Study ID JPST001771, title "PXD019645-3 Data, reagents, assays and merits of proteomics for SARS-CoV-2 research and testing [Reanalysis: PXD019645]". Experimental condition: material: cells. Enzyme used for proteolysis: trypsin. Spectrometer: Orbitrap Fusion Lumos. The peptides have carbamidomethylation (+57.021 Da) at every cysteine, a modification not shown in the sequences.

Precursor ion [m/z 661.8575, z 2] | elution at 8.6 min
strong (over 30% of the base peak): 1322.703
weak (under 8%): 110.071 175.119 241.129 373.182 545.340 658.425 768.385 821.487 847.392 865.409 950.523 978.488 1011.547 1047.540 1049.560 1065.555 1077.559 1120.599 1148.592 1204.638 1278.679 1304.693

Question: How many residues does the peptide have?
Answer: 11 amino acid residues.

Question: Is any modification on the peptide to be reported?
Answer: No modifications to list.

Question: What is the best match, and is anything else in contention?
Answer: TRDEYLSLVAR
Probability correct: 99%

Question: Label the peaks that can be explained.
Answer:
1322.703 → parent
1065.555 → y9
175.119 → y1
821.487 → y7
978.488 → b8
950.523 → y8
1077.559 → b9
241.129 → b2-NH3
658.425 → y6
545.340 → y5
1148.592 → b10
865.409 → b7
1120.599 → a10
1204.638 → y10-NH3
1047.540 → y9-H2O
373.182 → b3
847.392 → b7-H2O
1049.560 → a9

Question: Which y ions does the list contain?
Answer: y1, y5, y6, y7, y8 and y9.